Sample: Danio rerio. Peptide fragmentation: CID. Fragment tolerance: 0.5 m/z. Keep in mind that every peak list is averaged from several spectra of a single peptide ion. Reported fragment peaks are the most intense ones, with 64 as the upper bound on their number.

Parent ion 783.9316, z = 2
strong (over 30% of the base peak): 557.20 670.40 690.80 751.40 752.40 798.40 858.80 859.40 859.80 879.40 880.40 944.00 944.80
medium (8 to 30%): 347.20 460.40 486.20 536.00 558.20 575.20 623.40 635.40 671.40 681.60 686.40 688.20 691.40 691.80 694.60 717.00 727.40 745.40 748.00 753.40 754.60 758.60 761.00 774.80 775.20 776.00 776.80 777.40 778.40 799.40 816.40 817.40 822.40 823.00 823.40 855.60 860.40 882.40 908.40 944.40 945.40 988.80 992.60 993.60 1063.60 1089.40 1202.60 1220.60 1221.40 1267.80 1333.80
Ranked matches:
  SVIGM(+15.99)AIGAGAYILSK [99%]
Formula: C70H119N17O21S
Cleavages seen: 12 of 15
Order taken from the database: S1-V2, G4-M5, S15-K16
Marked peaks:
347.20,y(3)
460.40,y(4)
486.20,b(5)-H2O
557.20,b(6)-H2O
575.20,b(6)
623.40,y(5)
670.40,b(7)-H2O
671.40,b(7)-H2O isotope
688.20,b(7)
690.80,y(14)²⁺
694.60,y(6)
727.40,b(8)-H2O
745.40,b(8)
751.40,y(7)
752.40,y(7) isotope
775.20,p-H2O²⁺
798.40,b(9)-H2O
799.40,b(9)-H2O isotope
816.40,b(9)
822.40,y(8)
879.40,y(9)
880.40,y(9) isotope
944.40,b(11)
992.60,y(10)
1063.60,y(11)
1089.40,b(12)-H2O
1202.60,b(13)-H2O
1220.60,b(13)
1221.40,b(13) isotope
1267.80,y(13)
1333.80,b(14)